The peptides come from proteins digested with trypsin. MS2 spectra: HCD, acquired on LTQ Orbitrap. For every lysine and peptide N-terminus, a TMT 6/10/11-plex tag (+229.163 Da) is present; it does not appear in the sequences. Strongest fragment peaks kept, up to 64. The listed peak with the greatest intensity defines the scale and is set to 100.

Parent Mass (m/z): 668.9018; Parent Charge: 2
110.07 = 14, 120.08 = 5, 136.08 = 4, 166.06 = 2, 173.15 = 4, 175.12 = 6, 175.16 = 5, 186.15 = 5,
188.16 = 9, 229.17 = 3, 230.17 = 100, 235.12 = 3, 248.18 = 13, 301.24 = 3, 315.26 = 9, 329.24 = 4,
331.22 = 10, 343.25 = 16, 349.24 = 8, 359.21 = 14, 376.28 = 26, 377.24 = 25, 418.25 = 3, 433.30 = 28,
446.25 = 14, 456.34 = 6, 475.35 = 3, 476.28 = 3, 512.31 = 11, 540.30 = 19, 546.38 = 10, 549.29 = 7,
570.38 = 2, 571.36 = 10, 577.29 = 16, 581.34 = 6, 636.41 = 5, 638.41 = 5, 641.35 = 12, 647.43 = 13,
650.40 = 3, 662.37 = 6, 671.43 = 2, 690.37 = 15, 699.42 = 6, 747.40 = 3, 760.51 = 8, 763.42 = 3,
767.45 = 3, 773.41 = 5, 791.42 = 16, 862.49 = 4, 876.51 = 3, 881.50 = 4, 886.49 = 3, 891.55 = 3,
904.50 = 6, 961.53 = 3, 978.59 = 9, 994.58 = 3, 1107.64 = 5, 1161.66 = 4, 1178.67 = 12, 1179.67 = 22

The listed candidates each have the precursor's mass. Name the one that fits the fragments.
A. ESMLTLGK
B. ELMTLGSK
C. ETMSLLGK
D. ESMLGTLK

ESMLTLGK (A). Count the b and y ions that match: 14 for A, 4 for B, 8 for C and 11 for D.

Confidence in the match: 99%
Fragment assignments: 376.28: y1; 433.30: y2; 546.38: y3; 647.43: y4; 760.51: y5; 891.55: y6; 978.59: y7; 359.21: b1; 446.25: b2; 577.29: b3; 690.37: b4; 791.42: b5; 904.50: b6; 961.53: b7; 773.41: b5-18; 886.49: b6-18; 331.22: a1; 418.25: a2; 549.29: a3; 662.37: a4; 763.42: a5; 876.51: a6; 230.17: intact tag